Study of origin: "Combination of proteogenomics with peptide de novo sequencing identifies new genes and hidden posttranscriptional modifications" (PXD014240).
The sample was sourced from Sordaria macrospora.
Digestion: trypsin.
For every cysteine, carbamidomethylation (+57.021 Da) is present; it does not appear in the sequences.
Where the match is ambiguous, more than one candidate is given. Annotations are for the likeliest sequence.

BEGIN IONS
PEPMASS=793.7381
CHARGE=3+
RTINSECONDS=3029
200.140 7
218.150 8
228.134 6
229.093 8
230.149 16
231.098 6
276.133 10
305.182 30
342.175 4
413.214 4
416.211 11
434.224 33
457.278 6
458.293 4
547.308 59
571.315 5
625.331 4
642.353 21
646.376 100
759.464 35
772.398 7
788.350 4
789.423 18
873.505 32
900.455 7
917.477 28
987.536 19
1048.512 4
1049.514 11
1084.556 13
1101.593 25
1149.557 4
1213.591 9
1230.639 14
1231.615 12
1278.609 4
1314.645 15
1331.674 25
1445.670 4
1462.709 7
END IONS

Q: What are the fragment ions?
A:
200.140: y_2-H2O
218.150: y_2
228.134: internal NL
229.093: internal NN
230.149: b_2
231.098: internal TE
276.133: internal FQ
305.182: y_3
342.175: internal NLN
413.214: internal NLNA
416.211: y_4-H2O
434.224: y_4
457.278: b_4
547.308: y_5
571.315: b_5
625.331: b_6-NH3
642.353: b_6
646.376: y_6
759.464: y_7
772.398: b_7-NH3
789.423: b_7
873.505: y_8
900.455: b_8-NH3
917.477: b_8
987.536: y_9
1048.512: b_9
1084.556: y_10-NH3
1101.593: y_10
1149.557: b_10
1213.591: y_11-NH3
1230.639: y_11
1278.609: b_11
1314.645: y_12-NH3
1331.674: y_12
1445.670: y_13-NH3
1462.709: y_13

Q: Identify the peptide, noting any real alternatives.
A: TKNLNAFQMTENNNIVIESAK
Reliability: confident
Lower-ranked matches: n/a

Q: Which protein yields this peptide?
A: Fimbrin (SMACR_06170, A0A8S8ZRL9), residues 206 to 226.

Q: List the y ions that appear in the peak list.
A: y2, y3, y4, y5, y6, y7, y8, y9, y10, y11, y12 and y13.

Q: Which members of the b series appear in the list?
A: b2, b4, b5, b6, b7, b8, b9, b10 and b11.